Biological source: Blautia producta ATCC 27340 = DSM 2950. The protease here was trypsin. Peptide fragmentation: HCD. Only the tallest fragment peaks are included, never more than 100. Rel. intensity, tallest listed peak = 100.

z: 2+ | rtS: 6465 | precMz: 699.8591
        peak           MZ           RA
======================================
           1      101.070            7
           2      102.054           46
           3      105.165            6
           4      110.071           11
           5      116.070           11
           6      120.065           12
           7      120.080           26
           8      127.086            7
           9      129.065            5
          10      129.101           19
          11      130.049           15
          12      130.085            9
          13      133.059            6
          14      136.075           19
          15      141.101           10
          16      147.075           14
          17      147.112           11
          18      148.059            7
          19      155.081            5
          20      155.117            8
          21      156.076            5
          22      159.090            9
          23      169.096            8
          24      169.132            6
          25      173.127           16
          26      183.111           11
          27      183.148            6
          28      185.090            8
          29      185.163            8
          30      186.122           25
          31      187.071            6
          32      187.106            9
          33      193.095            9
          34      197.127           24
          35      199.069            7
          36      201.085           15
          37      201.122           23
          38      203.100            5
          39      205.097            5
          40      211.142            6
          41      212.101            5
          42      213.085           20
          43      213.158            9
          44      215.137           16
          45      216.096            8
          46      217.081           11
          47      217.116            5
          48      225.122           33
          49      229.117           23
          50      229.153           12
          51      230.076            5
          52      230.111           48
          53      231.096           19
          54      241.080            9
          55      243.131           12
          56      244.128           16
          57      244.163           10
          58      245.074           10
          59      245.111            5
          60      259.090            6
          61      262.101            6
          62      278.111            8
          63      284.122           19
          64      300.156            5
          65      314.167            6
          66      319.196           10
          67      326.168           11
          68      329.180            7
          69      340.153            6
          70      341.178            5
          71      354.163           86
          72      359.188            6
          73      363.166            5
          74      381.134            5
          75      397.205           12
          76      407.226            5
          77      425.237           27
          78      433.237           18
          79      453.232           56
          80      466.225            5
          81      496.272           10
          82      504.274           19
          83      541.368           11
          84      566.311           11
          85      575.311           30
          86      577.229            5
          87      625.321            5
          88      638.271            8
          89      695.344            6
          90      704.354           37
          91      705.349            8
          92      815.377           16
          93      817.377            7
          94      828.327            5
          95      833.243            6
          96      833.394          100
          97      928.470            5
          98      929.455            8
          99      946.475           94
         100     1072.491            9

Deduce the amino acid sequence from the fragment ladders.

A precursor at m/z 699.8591 with charge 2+ means a neutral mass of 1397.704 Da.

y series, C-terminal residue first, counted from water plus a proton (19.018):
y1 147.112: +128.094 = K
y3 319.196: +172.084 = tentatively A + T, order unknown
y4 433.237: +114.041 = N
y5 504.274: +71.037 = A
y6 575.311: +71.037 = A
y7 704.354: +129.043 = E
y8 833.394: +129.040 = E
y9 946.475: +113.081 = L/I
Remainder from the last y ion to MH+: 452.24 = an unread stretch

b series, read from the N-terminus, beginning at a proton (1.007):
b? 225.122: +224.115 = an unread stretch
b? 354.163: +129.041 = E
b? 453.232: +99.069 = V
b? 566.311: +113.079 = L/I

From these steps alone: <224.115>EVLEEAAN<172.084>K. I and L are not distinguished.

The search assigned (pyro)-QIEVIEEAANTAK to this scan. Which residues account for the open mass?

Gap 224.115 -> (pyro)-QI (224.116)
Gap 172.084 -> TA (172.085)
The peptide's calculated mass is 1397.704 Da.

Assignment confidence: almost certain
Annotated peaks: immonium Q (101.070), immonium E (102.054), y1-H2O (129.101), y1-NH3 (130.085), y1 (147.112), int. VI-CO (185.163), a2 (197.127), int. EA (201.085), y2-NH3 (201.122), int. VI (213.158), int. IE-CO (215.137), int. NT (216.096), b2 (225.122), int. EV (229.117), int. EE-CO (231.096), int. EE-H2O (241.080), int. IE (243.131), int. EE (259.090), y3 (319.196), a3 (326.168), b3 (354.163), a4 (425.237), y4 (433.237), b4 (453.232), y5 (504.274), b5 (566.311), y6 (575.311), y7 (704.354), y8-H2O (815.377), y8 (833.394), y9-H2O (928.470), y9-NH3 (929.455), y9 (946.475)